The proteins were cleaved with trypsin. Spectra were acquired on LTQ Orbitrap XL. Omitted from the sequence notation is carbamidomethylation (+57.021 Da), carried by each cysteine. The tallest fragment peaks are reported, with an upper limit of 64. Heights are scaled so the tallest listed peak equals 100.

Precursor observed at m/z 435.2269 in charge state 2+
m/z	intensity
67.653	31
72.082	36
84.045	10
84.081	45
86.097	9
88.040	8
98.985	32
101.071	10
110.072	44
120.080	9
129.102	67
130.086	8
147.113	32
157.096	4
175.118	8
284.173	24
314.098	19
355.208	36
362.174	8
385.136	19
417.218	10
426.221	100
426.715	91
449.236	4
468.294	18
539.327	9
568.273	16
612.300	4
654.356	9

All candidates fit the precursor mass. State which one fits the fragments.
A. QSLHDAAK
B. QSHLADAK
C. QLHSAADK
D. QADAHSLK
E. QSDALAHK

The answer is E, QSDALAHK. Matching b and y ions: 3 for A, 3 for B, 2 for C, 2 for D and 7 for E.

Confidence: almost certain, 99%
Interpreted peaks: 426.221 (parent-18^2), 426.715 (parent-17^2), 129.102 (y1-18), 84.081 (imm(K-17)), 110.072 (imm(H)), 355.208 (y3), 147.113 (y1), 284.173 (y2), 385.136 (b4-17), 314.098 (b3-17), 468.294 (y4), 568.273 (b6-18), 101.071 (a1), 84.045 (imm(Q-17)), 654.356 (y6), 539.327 (y5), 86.097 (imm(L/I)), 88.040 (imm(D)), 362.174 (b7^2), 130.086 (y1-17)